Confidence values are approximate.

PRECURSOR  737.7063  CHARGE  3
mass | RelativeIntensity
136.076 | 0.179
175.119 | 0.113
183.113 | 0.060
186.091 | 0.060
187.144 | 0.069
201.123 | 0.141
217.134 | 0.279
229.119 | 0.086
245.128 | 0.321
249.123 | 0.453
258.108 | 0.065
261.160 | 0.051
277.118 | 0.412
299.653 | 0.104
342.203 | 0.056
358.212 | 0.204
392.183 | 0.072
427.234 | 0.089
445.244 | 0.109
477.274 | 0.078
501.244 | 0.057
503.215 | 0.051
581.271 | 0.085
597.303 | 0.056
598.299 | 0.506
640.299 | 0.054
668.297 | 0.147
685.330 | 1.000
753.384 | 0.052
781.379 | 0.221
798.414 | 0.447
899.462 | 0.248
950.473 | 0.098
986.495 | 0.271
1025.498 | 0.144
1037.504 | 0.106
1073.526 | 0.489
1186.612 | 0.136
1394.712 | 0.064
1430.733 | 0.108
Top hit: FEYDLLPFLSSTISPYYR
Est. probability: 99%
Alternatives: nothing close
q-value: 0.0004
Protein: Alpha-crystallin A chain (CRYAA, P02489)
Species: Homo sapiens
Order taken from the database: F1-E2, Y3-L5, P7-F8
Annotation:
immonium Y 136.076
y1 175.119
int. LS-H2O 183.113
int. LS 201.123
int. PF-CO 217.134
int. DL 229.119
int. PF 245.128
a2 249.123
int. FL 261.160
b2 277.118
y4²⁺ 299.653
int. DLL 342.203
int. LPF 358.212
int. YDL 392.183
int. PFLS 445.244
y3 501.244
y4-NH3 581.271
y4 598.299
a5 640.299
b5 668.297
y5 685.330
a6 753.384
b6 781.379
y6 798.414
y7 899.462
y8 986.495
b8 1025.498
y9 1073.526
y10 1186.612
y12 1430.733

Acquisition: Species of origin: Homo sapiens. Sample conditions: material: lens fiber cells; extract: urea-insoluble fraction; lens region: outer nucleus. Digestion of the proteins employed trypsin. Tandem mass spectra were obtained on Q Exactive by means of HCD fragmentation.